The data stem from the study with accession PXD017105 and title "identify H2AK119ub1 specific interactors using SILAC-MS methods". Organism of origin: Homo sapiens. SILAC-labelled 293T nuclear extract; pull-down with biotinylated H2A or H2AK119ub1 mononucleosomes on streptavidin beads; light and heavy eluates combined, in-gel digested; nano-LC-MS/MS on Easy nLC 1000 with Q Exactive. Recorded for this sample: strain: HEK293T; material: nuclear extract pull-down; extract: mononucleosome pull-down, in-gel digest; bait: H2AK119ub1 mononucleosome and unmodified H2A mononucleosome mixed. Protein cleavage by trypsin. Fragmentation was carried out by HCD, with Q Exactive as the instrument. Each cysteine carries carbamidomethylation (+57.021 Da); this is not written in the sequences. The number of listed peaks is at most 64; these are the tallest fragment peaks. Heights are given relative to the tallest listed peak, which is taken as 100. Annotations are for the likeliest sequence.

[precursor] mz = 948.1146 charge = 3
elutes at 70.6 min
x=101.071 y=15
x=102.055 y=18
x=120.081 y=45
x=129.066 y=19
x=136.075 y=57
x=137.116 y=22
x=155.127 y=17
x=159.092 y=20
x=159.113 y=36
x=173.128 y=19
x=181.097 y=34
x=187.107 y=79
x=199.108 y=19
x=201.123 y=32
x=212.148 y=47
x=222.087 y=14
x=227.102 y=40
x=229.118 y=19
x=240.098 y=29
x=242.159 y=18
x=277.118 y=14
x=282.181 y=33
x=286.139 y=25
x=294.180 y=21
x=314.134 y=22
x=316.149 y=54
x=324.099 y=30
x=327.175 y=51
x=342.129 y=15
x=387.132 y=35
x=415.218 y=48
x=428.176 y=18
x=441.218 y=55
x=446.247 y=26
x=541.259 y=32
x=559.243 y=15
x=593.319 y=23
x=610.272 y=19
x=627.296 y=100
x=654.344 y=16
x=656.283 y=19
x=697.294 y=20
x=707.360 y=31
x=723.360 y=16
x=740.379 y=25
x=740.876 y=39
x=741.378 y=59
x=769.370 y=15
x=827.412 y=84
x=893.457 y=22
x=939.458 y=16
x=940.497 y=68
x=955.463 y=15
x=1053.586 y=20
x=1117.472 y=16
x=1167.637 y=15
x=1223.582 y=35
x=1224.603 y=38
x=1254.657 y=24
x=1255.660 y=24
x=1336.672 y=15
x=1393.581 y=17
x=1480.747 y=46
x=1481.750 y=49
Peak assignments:
155.127  y(1)
242.159  y(2)
446.247  y(4)
593.319  y(5)
707.360  y(6)
893.457  y(8)
1223.582  y(11)
1336.672  y(12)
324.099  b(2)
1117.472  b(9)
559.243  b(9)++
1393.581  b(11)
697.294  b(11)++
137.116  y(1)-H2O
101.071  immonium Q
102.055  immonium E
120.081  immonium F
136.075  immonium Y
Best hit: YCMGDR[+10.0083]PVQFEILSDQSVNFGFSK[+8.0142]
Chance of being right: 0.90
Theoretical neutral mass: 2841.3221 Da; Mass error: -0.0 ppm; Share of listed intensity explained: 22%; Bond coverage: 11 of 23; Source protein: Double-strand break repair protein MRE11 (MRE11, P49959)